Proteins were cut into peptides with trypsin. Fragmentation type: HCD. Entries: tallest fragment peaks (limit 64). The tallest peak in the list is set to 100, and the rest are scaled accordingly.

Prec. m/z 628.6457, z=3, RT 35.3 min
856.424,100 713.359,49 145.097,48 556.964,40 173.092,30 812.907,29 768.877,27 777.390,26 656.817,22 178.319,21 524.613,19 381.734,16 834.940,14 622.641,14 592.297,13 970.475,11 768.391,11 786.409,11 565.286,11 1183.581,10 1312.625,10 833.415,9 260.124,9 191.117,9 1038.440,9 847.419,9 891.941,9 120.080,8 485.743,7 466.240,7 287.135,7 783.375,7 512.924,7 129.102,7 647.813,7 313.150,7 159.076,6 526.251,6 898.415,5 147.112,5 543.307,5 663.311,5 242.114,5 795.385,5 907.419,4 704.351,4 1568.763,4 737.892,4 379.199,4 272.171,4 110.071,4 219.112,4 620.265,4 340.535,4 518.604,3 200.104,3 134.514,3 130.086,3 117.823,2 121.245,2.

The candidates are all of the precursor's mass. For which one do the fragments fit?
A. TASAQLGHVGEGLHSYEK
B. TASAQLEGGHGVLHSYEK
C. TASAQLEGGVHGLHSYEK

C, TASAQLEGGVHGLHSYEK. Counting the matched b and y ions gives 13 for A, 14 for B and 17 for C.

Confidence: 0.99
Fragment ions: 110.07 -> imm H; 129.10 -> y1-H2O; 130.09 -> y1-NH3; 145.10 -> a2; 147.11 -> y1; 159.08 -> internal AS; 173.09 -> b2; 200.10 -> internal AQ; 242.11 -> b3-H2O; 260.12 -> b3; 287.14 -> internal SAQ; 313.15 -> b4-H2O; 485.74 -> y8(2+); 526.25 -> y4; 592.30 -> y11(2+); 622.64 -> p-H2O(3+); 647.81 -> y12-H2O(2+); 656.82 -> y12(2+); 663.31 -> y5; 704.35 -> y13-H2O(2+); 713.36 -> y13(2+); 768.39 -> y14-H2O(2+); 768.88 -> y14-NH3(2+); 777.39 -> y14(2+); 812.91 -> y15(2+); 833.42 -> y7; 847.42 -> y16-H2O(2+); 856.42 -> y16(2+); 891.94 -> y17(2+); 970.48 -> y8; 1183.58 -> y11; 1312.63 -> y12